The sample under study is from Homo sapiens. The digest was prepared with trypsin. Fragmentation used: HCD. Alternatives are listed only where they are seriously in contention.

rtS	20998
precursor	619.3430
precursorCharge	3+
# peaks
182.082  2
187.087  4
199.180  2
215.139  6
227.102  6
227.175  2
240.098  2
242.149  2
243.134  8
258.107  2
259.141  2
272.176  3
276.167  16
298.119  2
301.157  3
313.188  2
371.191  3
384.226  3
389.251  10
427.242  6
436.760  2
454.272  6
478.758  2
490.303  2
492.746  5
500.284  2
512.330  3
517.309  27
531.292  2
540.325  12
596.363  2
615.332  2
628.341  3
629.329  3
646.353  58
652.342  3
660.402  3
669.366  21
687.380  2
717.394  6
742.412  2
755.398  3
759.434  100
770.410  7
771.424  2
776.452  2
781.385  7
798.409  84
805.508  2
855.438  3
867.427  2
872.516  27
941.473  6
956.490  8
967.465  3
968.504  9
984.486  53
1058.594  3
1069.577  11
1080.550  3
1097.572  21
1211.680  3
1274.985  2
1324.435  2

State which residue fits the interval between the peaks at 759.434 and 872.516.
For a gap of 113.082, the match is leucine or isoleucine (L/I), with residue mass 113.084.

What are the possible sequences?
[+43.0058]-RLNLEEWILEQLTR - firm

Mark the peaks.
199.180 = int(IL-CO); 215.139 = int(LT); 227.175 = int(IL); 240.098 = int(EQ-H2O); 242.149 = int(QL); 243.134 = int(LE); 258.107 = int(EQ); 259.141 = y(2)-NH3; 276.167 = y(2); 371.191 = int(LEQ); 389.251 = y(3); 427.242 = b(3); 436.760 = y(7)(2+); 492.746 = b(7)(2+); 500.284 = y(4)-NH3; 512.330 = a(4); 517.309 = y(4); 540.325 = b(4); 628.341 = y(5)-H2O; 629.329 = y(5)-NH3; 646.353 = y(5); 652.342 = b(5)-NH3; 669.366 = b(5); 742.412 = y(6)-NH3; 759.434 = y(6); 770.410 = a(6); 781.385 = b(6)-NH3; 798.409 = b(6); 872.516 = y(7); 956.490 = a(7); 967.465 = b(7)-NH3; 984.486 = b(7); 1058.594 = y(8); 1069.577 = a(8); 1080.550 = b(8)-NH3; 1097.572 = b(8)

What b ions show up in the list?
b3, b4, b5, b6, b7 and b8.

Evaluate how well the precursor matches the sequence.
Taking 619.3390 as the calculated m/z, the error equals +6.4 ppm.

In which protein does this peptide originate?
Protein phosphatase 1 regulatory subunit 14B (PPP1R14B, Q96C90), residues 68 to 81.